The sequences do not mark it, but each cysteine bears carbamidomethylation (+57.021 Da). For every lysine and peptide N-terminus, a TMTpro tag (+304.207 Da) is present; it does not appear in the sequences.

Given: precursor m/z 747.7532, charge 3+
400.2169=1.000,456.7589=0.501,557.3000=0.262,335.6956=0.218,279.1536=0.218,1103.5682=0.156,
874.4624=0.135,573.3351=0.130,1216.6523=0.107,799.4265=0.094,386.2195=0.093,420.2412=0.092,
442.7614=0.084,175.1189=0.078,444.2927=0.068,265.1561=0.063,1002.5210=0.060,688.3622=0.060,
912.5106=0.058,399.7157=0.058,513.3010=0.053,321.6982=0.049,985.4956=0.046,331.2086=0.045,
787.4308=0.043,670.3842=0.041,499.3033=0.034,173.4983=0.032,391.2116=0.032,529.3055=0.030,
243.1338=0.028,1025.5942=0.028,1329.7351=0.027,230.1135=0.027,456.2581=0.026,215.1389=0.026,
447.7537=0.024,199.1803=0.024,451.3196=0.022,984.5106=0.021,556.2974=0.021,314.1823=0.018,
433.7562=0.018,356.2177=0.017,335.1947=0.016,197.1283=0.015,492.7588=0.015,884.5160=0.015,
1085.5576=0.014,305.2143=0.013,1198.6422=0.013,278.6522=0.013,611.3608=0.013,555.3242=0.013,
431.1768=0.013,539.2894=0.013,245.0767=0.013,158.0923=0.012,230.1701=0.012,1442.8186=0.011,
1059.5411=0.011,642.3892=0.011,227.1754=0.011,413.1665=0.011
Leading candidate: DHLELILTQSVDEIGVR - 0.99
PTMs: only the fixed ones
Elemental formula: C92[13C]7H166N24[15N]2O32
Calculated monoisotopic mass: 2240.2337 Da
Matched intensity: 88%
Backbone bonds with an ion: 15 of 16
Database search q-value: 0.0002
Precursor neutral mass: 2240.238 Da
Residues whose order the peaks leave open: G15-V16
Annotation: 175.1189 y1, 331.2086 y3, 444.2927 y4, 573.3351 y5, 688.3622 y6, 787.4308 y7, 874.4624 y8, 1002.5210 y9, 1103.5682 y10, 1216.6523 y11, 1329.7351 y12, 1442.8186 y13, 420.2412 b1, 557.3000 b2, 279.1536 b2²⁺, 670.3842 b3, 335.6956 b3²⁺, 799.4265 b4, 400.2169 b4²⁺, 912.5106 b5, 456.7589 b5²⁺, 1025.5942 b6, 513.3010 b6²⁺, 158.0923 y1-NH3, 314.1823 y3-NH3, 555.3242 y5-H2O, 984.5106 y9-H2O, 985.4956 y9-NH3, 492.7588 y9-H2O²⁺, 1085.5576 y10-H2O, 1198.6422 y11-H2O, 539.2894 b2-H2O, 391.2116 b4-H2O²⁺, 447.7537 b5-H2O²⁺, 611.3608 b8-H2O²⁺, 529.3055 a2, 642.3892 a3, 884.5160 a5, 197.1283 internal-LT-H2O, 199.1803 internal-LI-CO, 215.1389 internal-LT, 227.1754 internal-LI, 230.1135 internal-TQ, 243.1338 internal-LE, 245.0767 internal-DE, 356.2177 internal-LEL, 431.1768 internal-SVDE, 305.2143 whole tag

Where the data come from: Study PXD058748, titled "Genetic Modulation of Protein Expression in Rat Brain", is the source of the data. Material from Rattus norvegicus was analysed. Sample conditions: material: whole brain. Enzymatic digestion was performed using trypsin. The spectra come from Orbitrap Fusion, and fragmentation was by HCD.